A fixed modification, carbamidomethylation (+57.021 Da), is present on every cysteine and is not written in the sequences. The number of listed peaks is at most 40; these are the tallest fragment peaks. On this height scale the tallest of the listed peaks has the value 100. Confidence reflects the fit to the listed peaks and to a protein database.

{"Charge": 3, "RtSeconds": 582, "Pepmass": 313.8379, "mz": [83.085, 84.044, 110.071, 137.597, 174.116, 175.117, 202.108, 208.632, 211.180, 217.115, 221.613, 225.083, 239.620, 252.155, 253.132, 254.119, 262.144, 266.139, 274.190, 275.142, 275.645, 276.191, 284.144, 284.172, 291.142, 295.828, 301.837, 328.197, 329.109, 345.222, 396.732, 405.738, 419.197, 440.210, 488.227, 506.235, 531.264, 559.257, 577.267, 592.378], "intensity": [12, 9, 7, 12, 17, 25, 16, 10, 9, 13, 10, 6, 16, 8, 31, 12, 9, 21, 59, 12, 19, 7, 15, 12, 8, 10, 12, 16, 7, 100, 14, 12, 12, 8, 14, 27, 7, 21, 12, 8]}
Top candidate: ELHGSAAVR
How sure: 0.99
Competing matches: none
Mods: none | Precursor mass error: -1.6 ppm | Backbone bonds with an ion: 6 of 8 | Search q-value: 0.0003 | Source protein: Large ribosomal subunit protein uL10 (rplJ, I3R884) | Position in protein: 52-60 | Order taken from the database: L2-G4
What each peak is: 175.117 y1, 274.190 y2, 137.597 y2(2+), 345.222 y3, 208.632 y4(2+), 252.155 y5(2+), 405.738 y8(2+), 328.197 y3-NH3, 396.732 y8-H2O(2+), 419.197 b4-H2O, 506.235 b5-H2O, 577.267 b6-H2O, 84.044 imm(E-H2O), 110.071 imm(H)

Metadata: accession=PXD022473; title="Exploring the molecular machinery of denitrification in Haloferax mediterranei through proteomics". The sample under study is from Haloferax mediterranei ATCC 33500. Recorded for this sample: strain: R-4 (ATCC 33500); material: membrane fraction (detergent micelles); genotype: wild type; treatment: anaerobic with 50 mM nitrate (denitrifying); time: 6 days anaerobic incubation; medium: 20% salt water with 0.5% yeast extract; extract: Triton X-100 solubilised membrane proteins; method: reversed-phase peptide LC, positive ESI QTOF, Auto MS/MS. Enzyme: trypsin. Tandem mass spectra were obtained by CID.